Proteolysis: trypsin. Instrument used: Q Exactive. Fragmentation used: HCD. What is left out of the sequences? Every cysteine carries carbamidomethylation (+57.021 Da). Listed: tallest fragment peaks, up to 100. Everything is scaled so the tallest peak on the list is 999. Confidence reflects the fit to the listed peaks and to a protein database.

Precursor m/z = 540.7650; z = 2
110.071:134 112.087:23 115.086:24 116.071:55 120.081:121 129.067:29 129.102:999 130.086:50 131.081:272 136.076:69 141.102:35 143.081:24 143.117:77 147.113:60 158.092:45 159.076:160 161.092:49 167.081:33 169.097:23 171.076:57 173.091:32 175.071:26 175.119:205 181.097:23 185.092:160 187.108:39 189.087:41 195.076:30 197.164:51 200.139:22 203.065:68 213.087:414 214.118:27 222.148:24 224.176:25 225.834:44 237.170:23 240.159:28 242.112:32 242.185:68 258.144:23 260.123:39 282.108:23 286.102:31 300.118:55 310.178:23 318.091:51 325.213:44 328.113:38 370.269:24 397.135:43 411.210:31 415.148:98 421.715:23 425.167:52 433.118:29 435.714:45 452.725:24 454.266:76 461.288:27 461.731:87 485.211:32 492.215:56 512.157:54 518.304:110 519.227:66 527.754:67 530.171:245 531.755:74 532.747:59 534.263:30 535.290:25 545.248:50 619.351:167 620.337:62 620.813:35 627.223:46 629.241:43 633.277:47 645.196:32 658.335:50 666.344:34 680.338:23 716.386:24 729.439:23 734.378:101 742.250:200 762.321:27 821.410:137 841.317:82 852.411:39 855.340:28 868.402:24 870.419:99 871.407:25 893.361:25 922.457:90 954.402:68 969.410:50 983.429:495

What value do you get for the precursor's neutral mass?
Applying (m/z − 1.00728) × 2 yields 1079.515 Da.

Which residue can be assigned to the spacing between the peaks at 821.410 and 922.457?
Peak-to-peak difference 101.047; matches threonine (T), residue mass 101.048.

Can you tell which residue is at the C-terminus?
Arginine, symbol R.

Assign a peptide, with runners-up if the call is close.
SATSDTGSAKR
Conf.: secure, 99%
Other contenders: none in contention

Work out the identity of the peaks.
* 175.12 = y1
* 518.30 = y5
* 619.35 = y6
* 310.18 = y6 2+
* 734.38 = y7
* 821.41 = y8
* 411.21 = y8 2+
* 922.46 = y9
* 461.73 = y9 2+
* 159.08 = b2
* 260.12 = b3
* 158.09 = y1-NH3
* 452.73 = y9-H2O 2+
* 242.11 = b3-H2O
* 131.08 = a2
* 112.09 = imm R-NH3

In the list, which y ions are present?
y1, y5, y6, y7, y8 and y9.

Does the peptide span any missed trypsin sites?
Yes, 1: after K10.

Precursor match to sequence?
theoretical_mz=540.7676; error=-4.9 ppm.

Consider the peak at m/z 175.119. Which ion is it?
The annotation at m/z 175.119 is y1, which stands for the last residue (R), charge 1+.